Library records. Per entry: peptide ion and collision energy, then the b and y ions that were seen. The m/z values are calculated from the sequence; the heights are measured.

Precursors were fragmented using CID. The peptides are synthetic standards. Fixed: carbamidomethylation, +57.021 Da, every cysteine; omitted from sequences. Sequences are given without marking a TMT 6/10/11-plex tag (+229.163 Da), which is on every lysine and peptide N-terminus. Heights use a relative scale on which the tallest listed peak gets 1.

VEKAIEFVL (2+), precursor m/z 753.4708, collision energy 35
329.239 0.02 "b1"
443.792 0.09 "b4++"
458.281 0.04 "b2"
500.334 0.17 "b5++"
524.834 0.05 "y7++"
564.855 0.49 "b6++"
638.389 0.81 "b7++"
687.924 1.00 "b8++"
815.539 0.01 "b3"
886.576 0.02 "b4"
999.660 0.03 "b5"
1048.660 0.03 "y7"
1128.703 0.03 "b6"
1177.703 0.03 "y8"
1275.771 0.02 "b7"

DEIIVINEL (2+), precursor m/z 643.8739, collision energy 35
261.145 0.04 "y2"
375.187 0.33 "y3"
488.271 0.31 "y4"
587.324 0.58 "b3"
700.408 0.47 "b4"
799.476 0.80 "b5"
912.560 1.00 "b6"
1026.603 0.18 "b7"

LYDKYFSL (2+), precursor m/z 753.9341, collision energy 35
343.254 0.15 "b1"
366.202 0.02 "y3"
489.805 0.17 "b4++"
506.318 0.11 "b2"
529.266 0.01 "y4"
571.337 0.40 "b5++"
582.811 0.06 "y7++"
621.345 0.98 "b3"
644.871 1.00 "b6++"
688.387 0.79 "b7++"
886.524 0.92 "y5"
978.602 0.02 "b4"
1001.551 0.11 "y6"
1141.666 0.02 "b5"
1164.614 0.30 "y7"

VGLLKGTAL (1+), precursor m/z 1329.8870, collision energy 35
386.260 0.03 "b2"
499.344 0.09 "b3"
612.428 0.15 "b4"
718.466 0.17 "y5"
831.550 0.15 "y6"
944.634 0.05 "y7"
969.686 0.92 "b5"
1001.656 0.53 "y8"
1026.708 0.28 "b6"
1127.755 0.53 "b7"
1198.792 1.00 "b8"

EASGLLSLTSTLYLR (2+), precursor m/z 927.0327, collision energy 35
359.213 0.35 "b1"
430.250 0.30 "b2"
451.266 0.05 "y3"
517.282 0.20 "b3"
564.350 0.10 "y4"
574.303 0.50 "b4"
640.385 0.10 "y11++"
665.398 0.10 "y5"
687.387 0.90 "b5"
747.930 0.05 "y14++"
752.430 0.35 "y6"
800.472 0.70 "b6"
853.478 0.60 "y7"
887.504 0.90 "b7"
966.562 0.45 "y8"
1000.588 0.25 "b8"
1053.594 1.00 "y9"
1101.635 0.20 "b9"
1166.678 0.75 "y10"
1188.667 0.35 "b10"
1279.762 0.35 "y11"
1289.715 0.05 "b11"
1336.783 0.30 "y12"
1402.799 0.15 "b12"
1423.816 0.45 "y13"
1494.853 0.60 "y14"
1565.862 0.15 "b13"
1678.946 0.15 "b14"

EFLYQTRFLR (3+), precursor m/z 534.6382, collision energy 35
175.119 0.14 "y1"
288.203 0.05 "y2"
346.714 0.05 "y5++"
359.213 0.12 "b1"
410.743 0.04 "y6++"
435.271 0.20 "y3"
492.275 0.07 "y7++"
506.281 0.37 "b2"
548.817 0.05 "y8++"
584.322 0.35 "b7++"
591.373 0.06 "y4"
619.365 1.00 "b3"
622.351 0.39 "y9++"
657.856 0.45 "b8++"
692.420 0.06 "y5"
714.398 0.91 "b9++"
782.429 0.28 "b4"
910.487 0.06 "b5"
1011.535 0.01 "b6"

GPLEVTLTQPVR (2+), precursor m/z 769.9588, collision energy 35
287.192 0.26 "b1"
371.240 0.16 "y3"
384.244 0.05 "b2"
497.328 0.24 "b3"
499.299 0.10 "y4"
600.346 0.23 "y5"
626.371 1.00 "b4"
626.867 0.25 "y11++"
713.430 0.18 "y6"
725.440 0.55 "b5"
814.478 0.49 "y7"
826.487 0.39 "b6"
913.547 0.84 "y8"
939.571 0.34 "b7"
1040.619 0.31 "b8"
1042.589 0.30 "y9"
1155.673 0.07 "y10"
1168.677 0.46 "b9"
1252.726 0.60 "y11"
1265.730 0.03 "b10"
1364.799 0.33 "b11"